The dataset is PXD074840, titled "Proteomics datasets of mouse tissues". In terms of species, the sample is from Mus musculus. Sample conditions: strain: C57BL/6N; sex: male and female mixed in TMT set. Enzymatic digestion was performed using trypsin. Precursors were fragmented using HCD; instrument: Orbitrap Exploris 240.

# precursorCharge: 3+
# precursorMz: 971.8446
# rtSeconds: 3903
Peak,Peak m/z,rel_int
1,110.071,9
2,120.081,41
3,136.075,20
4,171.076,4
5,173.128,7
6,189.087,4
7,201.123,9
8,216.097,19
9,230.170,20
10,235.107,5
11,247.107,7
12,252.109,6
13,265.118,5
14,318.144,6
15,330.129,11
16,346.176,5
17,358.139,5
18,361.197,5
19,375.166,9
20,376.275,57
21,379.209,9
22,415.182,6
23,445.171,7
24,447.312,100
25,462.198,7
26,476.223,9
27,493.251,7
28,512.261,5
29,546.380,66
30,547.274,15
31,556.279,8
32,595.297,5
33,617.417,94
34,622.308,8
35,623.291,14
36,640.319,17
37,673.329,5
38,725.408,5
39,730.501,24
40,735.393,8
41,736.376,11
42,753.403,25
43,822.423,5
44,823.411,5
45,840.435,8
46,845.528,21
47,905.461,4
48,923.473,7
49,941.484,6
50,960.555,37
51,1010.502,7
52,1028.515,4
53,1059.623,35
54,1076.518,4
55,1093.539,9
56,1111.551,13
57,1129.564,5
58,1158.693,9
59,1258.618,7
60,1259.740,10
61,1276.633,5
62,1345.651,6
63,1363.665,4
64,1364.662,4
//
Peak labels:
* 376.275 = y1
* 447.312 = y2
* 546.380 = y3
* 617.417 = y4
* 730.501 = y5
* 845.528 = y6
* 960.555 = y7
* 1059.623 = y8
* 1158.693 = y9
* 1259.740 = y10
* 379.209 = b3
* 493.251 = b4
* 640.319 = b5
* 753.403 = b6
* 840.435 = b7
* 941.484 = b8
* 1028.515 = b9
* 1129.564 = b10
* 1276.633 = b11
* 1363.665 = b12
* 361.197 = b3-H2O
* 476.223 = b4-NH3
* 622.308 = b5-H2O
* 623.291 = b5-NH3
* 735.393 = b6-H2O
* 736.376 = b6-NH3
* 822.423 = b7-H2O
* 823.411 = b7-NH3
* 923.473 = b8-H2O
* 1010.502 = b9-H2O
* 1111.551 = b10-H2O
* 556.279 = b10-H2O²⁺
* 1258.618 = b11-H2O
* 1345.651 = b12-H2O
* 673.329 = b12-H2O²⁺
* 725.408 = a6
* 171.076 = internal ST-H2O
* 173.128 = internal IS-CO
* 189.087 = internal ST
* 201.123 = internal IS
* 216.097 = internal SQ
* 235.107 = internal FS
* 247.107 = internal YT-H2O
* 252.109 = internal HN
* 265.118 = internal YT
* 330.129 = internal VDD
* 415.182 = internal DDIA
* 512.261 = internal IHNF
* 110.071 = imm. H
* 120.081 = imm. F
* 136.075 = imm. Y
* 230.170 = intact tag
* 1364.662 = b12 13C
Assignment: QIHNFISTSTFSQYTVVDDIAVAK[TMT6plex], probability 99%
PTMs: a TMT 6/10/11-plex tag on K24
Calculated monoisotopic mass: 2912.5123 Da
Error: -0.1 ppm
Bonds covered: 20 of 23
Source protein: Alcohol dehydrogenase 1 (Adh1, P00329)
Protein positions: 137-160
Neutral mass: 2912.512 Da
Order taken from the database: Q1-H3, Q13-Y14